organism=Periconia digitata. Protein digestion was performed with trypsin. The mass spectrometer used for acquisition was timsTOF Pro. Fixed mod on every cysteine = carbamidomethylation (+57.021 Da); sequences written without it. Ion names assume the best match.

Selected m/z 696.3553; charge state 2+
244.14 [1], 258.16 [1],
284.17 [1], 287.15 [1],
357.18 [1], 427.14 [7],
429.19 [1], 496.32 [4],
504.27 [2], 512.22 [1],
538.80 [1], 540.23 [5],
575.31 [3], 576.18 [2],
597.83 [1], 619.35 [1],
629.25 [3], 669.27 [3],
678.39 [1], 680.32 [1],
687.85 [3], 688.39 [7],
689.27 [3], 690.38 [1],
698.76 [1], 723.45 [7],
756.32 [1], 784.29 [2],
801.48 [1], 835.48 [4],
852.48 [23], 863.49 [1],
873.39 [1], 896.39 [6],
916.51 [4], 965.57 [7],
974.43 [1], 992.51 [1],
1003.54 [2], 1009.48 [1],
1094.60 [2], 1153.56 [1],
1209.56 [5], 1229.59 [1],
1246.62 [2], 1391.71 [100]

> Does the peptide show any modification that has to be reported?
Yes, it bears cyclisation to pyroglutamate on the N-terminus.

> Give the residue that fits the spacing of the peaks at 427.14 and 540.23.
The separation is 113.09, consistent with leucine or isoleucine (L/I) at residue mass 113.08.

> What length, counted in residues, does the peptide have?
It contains 12 residues.

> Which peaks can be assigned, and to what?
  284.17 y2 +HK
  496.32 y4 +LV
  723.45 y6 +NI
  852.48 y7 +E
  965.57 y8 +I
  1094.60 y9 +E
  427.14 b4
  540.23 b5 +I
  669.27 b6 +E
  896.39 b8 +NI
  1009.48 b9 +L
  538.80 y9-H2O^2
  687.85 precursor-NH3^2
  1391.71 precursor
  429.19 internal ADEI

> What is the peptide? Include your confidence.
* (-17.03)-QADEIENILVHK, 0.99

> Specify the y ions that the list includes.
y2, y4, y6, y7, y8 and y9.

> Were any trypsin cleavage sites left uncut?
Count: 0.